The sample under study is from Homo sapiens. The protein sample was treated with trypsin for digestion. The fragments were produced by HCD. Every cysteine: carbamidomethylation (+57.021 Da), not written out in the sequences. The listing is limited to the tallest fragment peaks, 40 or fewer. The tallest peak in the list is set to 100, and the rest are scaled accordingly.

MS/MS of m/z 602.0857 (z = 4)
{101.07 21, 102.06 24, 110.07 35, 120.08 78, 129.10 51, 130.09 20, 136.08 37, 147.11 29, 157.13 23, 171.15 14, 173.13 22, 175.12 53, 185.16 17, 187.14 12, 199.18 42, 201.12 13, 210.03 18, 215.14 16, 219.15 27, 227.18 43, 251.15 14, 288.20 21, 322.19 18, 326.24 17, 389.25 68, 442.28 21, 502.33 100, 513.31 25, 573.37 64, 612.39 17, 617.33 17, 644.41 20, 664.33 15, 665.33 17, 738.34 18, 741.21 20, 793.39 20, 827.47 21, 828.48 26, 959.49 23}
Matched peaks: 101.07 -> immonium Q; 102.06 -> immonium E; 110.07 -> immonium H; 173.13 -> int. VT-CO; 175.12 -> y1; 187.14 -> int. LT-CO; 199.18 -> a2; 201.12 -> int. VT; 215.14 -> int. LT; 227.18 -> b2; 251.15 -> int. IH; 288.20 -> y2; 326.24 -> b3; 389.25 -> y3; 502.33 -> y4; 573.37 -> y5; 644.41 -> y6; 827.47 -> y8-H2O; 828.48 -> y8-H2O M+1
Ranking:
* ILVIHDEQKGPEVTSNAALTLR at M+1 (high, 90%)